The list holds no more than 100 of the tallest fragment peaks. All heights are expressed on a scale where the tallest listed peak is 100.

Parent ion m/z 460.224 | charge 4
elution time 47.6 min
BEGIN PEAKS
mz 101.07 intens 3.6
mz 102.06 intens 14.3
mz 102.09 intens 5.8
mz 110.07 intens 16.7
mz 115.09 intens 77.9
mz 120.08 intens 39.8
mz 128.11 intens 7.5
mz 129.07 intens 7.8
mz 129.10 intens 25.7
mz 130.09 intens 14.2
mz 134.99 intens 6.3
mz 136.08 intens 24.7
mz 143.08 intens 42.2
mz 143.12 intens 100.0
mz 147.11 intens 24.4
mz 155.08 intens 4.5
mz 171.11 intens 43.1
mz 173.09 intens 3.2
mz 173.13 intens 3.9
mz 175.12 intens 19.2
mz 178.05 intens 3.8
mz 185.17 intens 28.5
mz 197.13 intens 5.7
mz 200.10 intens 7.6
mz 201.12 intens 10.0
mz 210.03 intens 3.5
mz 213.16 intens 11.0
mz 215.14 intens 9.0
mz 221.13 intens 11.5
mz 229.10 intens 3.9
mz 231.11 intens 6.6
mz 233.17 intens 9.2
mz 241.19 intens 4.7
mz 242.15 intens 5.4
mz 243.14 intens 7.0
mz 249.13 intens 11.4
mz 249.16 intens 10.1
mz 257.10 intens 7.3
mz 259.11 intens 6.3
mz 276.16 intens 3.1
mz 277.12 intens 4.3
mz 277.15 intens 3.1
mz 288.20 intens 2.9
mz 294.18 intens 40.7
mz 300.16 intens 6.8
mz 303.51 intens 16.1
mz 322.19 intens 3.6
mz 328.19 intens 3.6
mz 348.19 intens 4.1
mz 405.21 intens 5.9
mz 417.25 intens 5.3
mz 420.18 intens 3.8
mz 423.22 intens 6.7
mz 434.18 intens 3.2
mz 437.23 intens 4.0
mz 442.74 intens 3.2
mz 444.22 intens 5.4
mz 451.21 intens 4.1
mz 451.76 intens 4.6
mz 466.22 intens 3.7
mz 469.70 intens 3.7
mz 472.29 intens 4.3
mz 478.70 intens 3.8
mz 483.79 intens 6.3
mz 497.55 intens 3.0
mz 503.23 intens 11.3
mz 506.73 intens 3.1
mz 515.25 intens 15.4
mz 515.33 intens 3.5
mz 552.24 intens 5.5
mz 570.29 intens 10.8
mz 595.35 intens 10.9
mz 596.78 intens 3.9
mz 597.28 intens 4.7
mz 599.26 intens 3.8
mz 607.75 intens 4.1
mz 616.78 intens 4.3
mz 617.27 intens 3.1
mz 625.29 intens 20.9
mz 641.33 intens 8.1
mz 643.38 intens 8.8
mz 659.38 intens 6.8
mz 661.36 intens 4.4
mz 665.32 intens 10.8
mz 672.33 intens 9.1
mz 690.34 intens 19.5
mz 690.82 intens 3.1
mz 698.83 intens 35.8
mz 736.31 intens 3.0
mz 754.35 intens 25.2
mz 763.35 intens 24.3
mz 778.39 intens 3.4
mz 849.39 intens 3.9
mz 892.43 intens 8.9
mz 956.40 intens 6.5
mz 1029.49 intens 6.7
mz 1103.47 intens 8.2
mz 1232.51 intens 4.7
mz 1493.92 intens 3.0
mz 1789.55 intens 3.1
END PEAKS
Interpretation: AAGLEFGYHNHAFEFK (confidence 99%)
PTMs: none | Elemental formula: C87H116N22O23 | Explained intensity: 64% | Cleavages seen: 14 of 15 | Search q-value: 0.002 | Source protein: Sugar phosphate isomerase/epimerase (KB449_27810, A0ABT6TRC8) | Location: 126-141 | Precursor neutral mass: 1836.867 Da | Order taken from the database: none
Marked peaks: 147.11: y1 | 294.18: y2 | 423.22: y3 | 570.29: y4 | 641.33: y5 | 778.39: y6 | 892.43: y7 | 1029.49: y8 | 515.25: y8 2+ | 596.78: y9 2+ | 625.29: y10 2+ | 698.83: y11 2+ | 466.22: y11 3+ | 763.35: y12 2+ | 143.08: b2 | 200.10: b3 | 129.10: y1-H2O | 130.09: y1-NH3 | 277.15: y2-NH3 | 405.21: y3-H2O | 616.78: y10-NH3 2+ | 754.35: y12-H2O 2+ | 115.09: a2 | 101.07: internal AG-CO | 129.07: internal AG | 143.12: internal GL-CO | 171.11: internal GL | 215.14: internal LE-CO | 242.15: internal AGL | 243.14: internal LE | 259.11: internal EF-H2O | 277.12: internal EF | 300.16: internal GLE | 102.06: immonium E | 110.07: immonium H | 120.08: immonium F | 136.08: immonium Y | 597.28: y9 2+ isotope

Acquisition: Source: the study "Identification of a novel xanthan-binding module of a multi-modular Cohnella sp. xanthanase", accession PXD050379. Taxonomy: Cohnella sp. Experimental condition: strain: 56 VKM B-36720; genome: JAZDQE000000000; material: culture supernatant (secretome); extract: in-gel tryptic digest. Protease used: trypsin. MS/MS on Q Exactive HF, fragmentation by HCD.